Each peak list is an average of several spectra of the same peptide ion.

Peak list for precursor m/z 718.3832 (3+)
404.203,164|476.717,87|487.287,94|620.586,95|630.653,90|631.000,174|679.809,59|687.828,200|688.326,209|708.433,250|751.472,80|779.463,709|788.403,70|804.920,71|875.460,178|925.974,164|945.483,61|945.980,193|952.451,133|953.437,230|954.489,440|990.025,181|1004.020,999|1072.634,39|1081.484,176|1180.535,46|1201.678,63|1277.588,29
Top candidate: IERPLVAPPVEPGHDAATGVQ
How sure: 0.99
Modifications: none; Elemental formula: C95H153N27O30; Bonds covered: 10 of 20
Interpreted peaks: 404.203: y4, 476.717: y10²⁺, 487.287: b9²⁺, 687.828: y14²⁺, 688.326: y14²⁺ 13C, 708.433: b6, 751.472: a7, 779.463: b7, 875.460: b17²⁺, 925.974: b18²⁺, 945.483: b19-H2O²⁺, 945.980: b19-NH3²⁺, 952.451: y10, 954.489: b19²⁺, 1004.020: b20²⁺, 1072.634: b10, 1081.484: y11, 1180.535: y12, 1201.678: b11, 1277.588: y13

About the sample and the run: Organism(s): Zea mays. Ions fragmented via CID.